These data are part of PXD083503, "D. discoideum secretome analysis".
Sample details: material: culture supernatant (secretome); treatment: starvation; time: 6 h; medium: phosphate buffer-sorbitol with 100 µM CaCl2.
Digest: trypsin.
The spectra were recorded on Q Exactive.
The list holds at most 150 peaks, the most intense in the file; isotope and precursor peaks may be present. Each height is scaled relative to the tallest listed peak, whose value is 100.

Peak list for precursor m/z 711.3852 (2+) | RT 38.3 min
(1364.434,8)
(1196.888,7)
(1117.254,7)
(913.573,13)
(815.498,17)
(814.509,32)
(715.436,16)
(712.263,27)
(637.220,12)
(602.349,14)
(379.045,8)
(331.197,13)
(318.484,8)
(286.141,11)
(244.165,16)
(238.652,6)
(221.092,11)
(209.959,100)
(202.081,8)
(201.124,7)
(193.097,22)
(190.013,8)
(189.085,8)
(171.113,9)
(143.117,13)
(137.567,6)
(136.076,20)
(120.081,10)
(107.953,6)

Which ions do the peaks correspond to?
{"244.165": "y2 +PK", "331.197": "y3 +S", "602.349": "y6 +TGL", "715.436": "y7 +L", "814.509": "y8 +V", "913.573": "y9 +V", "221.092": "b2 +GY", "193.097": "a2", "136.076": "immonium Y"}

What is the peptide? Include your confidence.
GYSNSVVLTGLSPK (confidence 99%)

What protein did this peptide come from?
Purple acid phosphatase (DDB_G0268222, Q55F77), residues 143 to 156.

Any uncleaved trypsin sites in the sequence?
It has none.

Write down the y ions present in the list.
y2, y3, y6, y7, y8 and y9.